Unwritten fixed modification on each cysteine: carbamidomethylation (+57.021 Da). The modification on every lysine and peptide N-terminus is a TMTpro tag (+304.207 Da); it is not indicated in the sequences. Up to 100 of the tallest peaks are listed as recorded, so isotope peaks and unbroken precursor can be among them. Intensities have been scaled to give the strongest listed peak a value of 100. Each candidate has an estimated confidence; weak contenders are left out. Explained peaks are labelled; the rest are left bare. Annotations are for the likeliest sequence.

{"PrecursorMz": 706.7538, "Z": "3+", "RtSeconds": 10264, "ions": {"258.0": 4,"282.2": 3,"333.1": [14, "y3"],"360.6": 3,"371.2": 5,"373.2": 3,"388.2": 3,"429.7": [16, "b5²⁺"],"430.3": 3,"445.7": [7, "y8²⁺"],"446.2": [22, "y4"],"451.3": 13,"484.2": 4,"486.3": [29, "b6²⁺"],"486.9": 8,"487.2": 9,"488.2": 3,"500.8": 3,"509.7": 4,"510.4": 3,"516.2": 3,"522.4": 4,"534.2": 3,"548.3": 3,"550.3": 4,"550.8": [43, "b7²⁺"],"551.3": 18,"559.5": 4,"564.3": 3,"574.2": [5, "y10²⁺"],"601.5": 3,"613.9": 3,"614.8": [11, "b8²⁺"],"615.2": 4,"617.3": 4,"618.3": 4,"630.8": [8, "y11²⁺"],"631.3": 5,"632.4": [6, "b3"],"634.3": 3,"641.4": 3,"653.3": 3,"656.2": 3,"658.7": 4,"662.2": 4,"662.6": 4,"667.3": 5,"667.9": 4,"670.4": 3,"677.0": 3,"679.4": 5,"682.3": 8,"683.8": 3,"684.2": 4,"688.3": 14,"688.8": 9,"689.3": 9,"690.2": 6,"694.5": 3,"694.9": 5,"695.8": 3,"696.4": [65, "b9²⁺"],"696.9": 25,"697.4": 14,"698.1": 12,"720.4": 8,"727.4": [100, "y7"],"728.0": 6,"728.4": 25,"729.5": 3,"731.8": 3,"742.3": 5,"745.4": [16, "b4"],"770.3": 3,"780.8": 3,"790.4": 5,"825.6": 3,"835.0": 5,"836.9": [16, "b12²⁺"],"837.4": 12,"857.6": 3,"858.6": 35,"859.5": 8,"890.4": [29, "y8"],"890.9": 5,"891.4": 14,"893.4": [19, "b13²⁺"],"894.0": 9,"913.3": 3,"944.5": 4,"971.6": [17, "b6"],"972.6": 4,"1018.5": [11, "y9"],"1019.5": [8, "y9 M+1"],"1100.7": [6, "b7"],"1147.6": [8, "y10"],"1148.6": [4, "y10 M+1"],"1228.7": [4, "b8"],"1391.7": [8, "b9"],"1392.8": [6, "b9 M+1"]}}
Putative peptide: VLDILLEQYPALITGR
Probability correct: 99%
Lower-ranked matches: nothing close
Chemical formula: C92[13C]7H165N21[15N]2O27 | Calculated mass: 2117.2421 Da | Error: -1.2 ppm | Share of listed intensity explained: 51% | Bond coverage: 9 of 15 | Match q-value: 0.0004 | Order not fixed by the main ion series: V1-D3, P10-L12, T14-R16

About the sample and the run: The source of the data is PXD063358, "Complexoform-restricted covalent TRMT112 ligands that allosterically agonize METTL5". Sample from Homo sapiens. Recorded for this sample: strain: Ramos; material: cells; extract: streptavidin enrichment of probe-labelled proteins (protein-directed ABPP); method: TMT multiplex, MS3, Orbitrap; multiplexed conditions: DMSO or competitors FWG-1A, FWG-1B, FWG-2A, FWG-2B (50 µM, 3 h) followed by alkyne probes FWG-3A, FWG-3B, FWG-4A, FWG-4B (10 µM, 1 h); fraction: 10. Protease for the digest: trypsin. The peptide ions were fragmented by CID. Fragment masses are of low resolution, good to about 0.5 m/z.